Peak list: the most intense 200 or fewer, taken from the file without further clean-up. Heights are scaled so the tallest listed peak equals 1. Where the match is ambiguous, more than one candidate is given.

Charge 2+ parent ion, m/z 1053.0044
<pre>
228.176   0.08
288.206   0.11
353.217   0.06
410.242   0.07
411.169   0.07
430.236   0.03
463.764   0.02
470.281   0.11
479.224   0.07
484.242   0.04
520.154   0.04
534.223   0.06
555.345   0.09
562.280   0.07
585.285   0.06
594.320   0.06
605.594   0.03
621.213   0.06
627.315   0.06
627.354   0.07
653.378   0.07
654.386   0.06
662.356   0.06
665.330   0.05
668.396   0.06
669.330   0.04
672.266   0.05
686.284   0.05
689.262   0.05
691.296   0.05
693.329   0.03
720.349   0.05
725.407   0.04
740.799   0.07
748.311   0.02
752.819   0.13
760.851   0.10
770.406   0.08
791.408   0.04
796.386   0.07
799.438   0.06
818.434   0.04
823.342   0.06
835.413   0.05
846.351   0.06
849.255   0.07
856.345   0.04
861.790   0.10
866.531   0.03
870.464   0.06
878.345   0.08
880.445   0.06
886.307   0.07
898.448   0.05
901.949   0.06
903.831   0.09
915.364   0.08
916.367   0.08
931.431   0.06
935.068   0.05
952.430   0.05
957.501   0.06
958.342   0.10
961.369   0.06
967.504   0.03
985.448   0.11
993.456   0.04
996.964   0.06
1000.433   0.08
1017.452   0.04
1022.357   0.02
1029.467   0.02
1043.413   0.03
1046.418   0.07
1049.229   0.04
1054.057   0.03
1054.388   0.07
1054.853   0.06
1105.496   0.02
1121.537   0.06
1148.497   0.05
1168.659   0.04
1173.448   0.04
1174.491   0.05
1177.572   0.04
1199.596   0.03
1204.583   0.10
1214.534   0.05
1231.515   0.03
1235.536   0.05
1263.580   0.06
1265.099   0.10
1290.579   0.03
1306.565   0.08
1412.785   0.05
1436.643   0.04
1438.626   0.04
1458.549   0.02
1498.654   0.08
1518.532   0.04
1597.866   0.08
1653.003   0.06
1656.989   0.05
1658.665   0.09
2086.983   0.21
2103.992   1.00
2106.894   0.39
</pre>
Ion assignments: 985.448: y9, 1148.497: y10 +Y, 1235.536: y11 +S, 1306.565: y12 +A, 470.281: b4, 799.438: b7 +SIE, 870.464: b8 +A, 957.501: b9 +S
Top hit: LGIWSIEASYSDDFTTTAK
Confidence: fairly confident
Alternatives: none found
Calculated mass: 2104.0001 Da; Error: -2.8 ppm; Explained intensity: 8%; Cleavages seen: 5 of 18; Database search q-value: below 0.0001; Source protein: Complement component 5 (c5, A0A8C9XJE4); Stretches of unproven order: L1-W4, S5-E7, S11-K19

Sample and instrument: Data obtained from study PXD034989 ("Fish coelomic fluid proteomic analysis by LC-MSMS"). Peptides were produced with trypsin as the protease. Instrument | timsTOF Pro.